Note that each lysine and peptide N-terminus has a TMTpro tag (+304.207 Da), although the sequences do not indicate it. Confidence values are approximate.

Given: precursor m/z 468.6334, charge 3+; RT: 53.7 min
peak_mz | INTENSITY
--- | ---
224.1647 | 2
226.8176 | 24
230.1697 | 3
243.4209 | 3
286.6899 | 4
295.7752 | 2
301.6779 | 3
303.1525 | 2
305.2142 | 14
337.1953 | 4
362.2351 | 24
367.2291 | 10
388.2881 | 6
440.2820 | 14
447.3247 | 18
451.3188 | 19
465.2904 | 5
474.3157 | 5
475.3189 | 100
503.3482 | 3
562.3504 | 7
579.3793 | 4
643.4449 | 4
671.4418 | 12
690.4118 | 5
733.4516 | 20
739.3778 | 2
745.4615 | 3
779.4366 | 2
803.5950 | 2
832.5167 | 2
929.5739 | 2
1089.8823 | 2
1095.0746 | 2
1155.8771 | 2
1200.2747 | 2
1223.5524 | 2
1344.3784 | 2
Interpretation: GIPVAT[Dehydrated]QK
Match confidence: high, 90%
Elemental formula: C52[13C]14H112N12[15N]4O16 | Monoisotopic mass: 1402.8793 Da | Mass error: -0.7 ppm | Matched intensity: 71% | Source protein: DNA gyrase subunit B (gyrB, Q6MRR8) | Position in protein: 80-87 | Measured neutral mass: 1402.878 Da
Ion assignments: 305.2142 = whole tag, 362.2351 = b1, 367.2291 = y4^2, 447.3247 = a2, 451.3188 = y1, 465.2904 = y6^2, 475.3189 = b2, 562.3504 = y2-NH3, 579.3793 = y2, 643.4449 = a4, 671.4418 = b4, 733.4516 = y4, 832.5167 = y5, 929.5739 = y6

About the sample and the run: For digestion, trypsin was used. MS used: Orbitrap Fusion Lumos.